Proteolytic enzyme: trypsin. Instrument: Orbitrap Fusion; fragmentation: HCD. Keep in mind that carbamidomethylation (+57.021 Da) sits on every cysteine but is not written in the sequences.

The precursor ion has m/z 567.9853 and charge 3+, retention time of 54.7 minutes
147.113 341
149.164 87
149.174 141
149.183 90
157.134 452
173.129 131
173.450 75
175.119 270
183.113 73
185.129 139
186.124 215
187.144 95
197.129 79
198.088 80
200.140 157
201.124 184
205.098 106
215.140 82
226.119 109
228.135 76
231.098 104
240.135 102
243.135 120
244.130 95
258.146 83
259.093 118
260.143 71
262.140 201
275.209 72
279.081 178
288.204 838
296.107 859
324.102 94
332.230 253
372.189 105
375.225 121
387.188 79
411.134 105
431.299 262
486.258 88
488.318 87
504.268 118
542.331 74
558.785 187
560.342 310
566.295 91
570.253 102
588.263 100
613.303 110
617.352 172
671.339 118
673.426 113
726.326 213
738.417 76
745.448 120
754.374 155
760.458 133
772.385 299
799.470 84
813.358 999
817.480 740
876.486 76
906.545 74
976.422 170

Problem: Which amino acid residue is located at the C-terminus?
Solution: The residue is lysine (K).

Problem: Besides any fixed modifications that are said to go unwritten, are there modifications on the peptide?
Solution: No.

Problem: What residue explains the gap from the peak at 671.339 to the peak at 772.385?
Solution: The residue matching the gap of 101.046 is threonine (T), residue mass 101.048.

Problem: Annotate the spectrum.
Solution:
147.113	y1
157.134	a2
185.129	b2
240.135	internal IGS-H2O
258.146	internal IGS
275.209	y2
332.230	y3
372.189	internal DKQ
387.188	internal DTIG
431.299	y4
542.331	y5-H2O
560.342	y5
671.339	b6
673.426	y6
754.374	b7-H2O
760.458	y7
772.385	b7
799.470	y8-H2O
817.480	y8

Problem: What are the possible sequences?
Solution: AIDKQDTIGSIEVGKK, probability 0.99